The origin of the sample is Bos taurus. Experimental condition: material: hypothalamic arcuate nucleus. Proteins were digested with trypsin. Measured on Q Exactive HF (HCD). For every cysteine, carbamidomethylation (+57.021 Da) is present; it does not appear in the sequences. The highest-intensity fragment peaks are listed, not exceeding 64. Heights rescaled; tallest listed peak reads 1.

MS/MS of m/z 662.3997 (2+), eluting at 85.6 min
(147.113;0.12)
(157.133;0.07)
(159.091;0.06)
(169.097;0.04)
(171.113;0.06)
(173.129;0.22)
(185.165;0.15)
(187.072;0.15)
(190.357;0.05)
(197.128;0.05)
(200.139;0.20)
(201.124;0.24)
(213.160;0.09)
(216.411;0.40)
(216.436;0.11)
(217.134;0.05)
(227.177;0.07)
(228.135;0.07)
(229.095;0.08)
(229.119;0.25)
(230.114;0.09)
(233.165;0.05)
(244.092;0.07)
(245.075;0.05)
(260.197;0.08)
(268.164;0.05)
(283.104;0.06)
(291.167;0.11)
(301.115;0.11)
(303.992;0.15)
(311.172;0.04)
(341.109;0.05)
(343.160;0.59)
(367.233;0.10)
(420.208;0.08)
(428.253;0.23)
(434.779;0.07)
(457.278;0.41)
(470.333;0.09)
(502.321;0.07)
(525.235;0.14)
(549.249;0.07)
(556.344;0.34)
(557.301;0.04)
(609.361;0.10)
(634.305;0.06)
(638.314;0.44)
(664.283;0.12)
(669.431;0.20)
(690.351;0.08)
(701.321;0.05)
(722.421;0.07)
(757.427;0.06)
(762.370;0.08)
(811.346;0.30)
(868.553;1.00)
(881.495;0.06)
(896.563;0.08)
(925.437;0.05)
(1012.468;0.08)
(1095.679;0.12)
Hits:
- VENIPAVVIEIK 0.99
PTMs: none; Theoretical neutral mass: 1322.7810 Da; Intensity explained: 32%; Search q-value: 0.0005; Source protein: Solute carrier family 30 member 1 (SLC30A1, E1BN60); Observed mass: 1322.785 Da
Fragment ions:
147.11 → y_1
201.12 → a_2
229.12 → b_2
260.20 → y_2
268.16 → int. PAV
343.16 → b_3
367.23 → int. PAVV
434.78 → y_8(2+)
502.32 → y_4
609.36 → int. PAVVIE
868.55 → y_8
1095.68 → y_10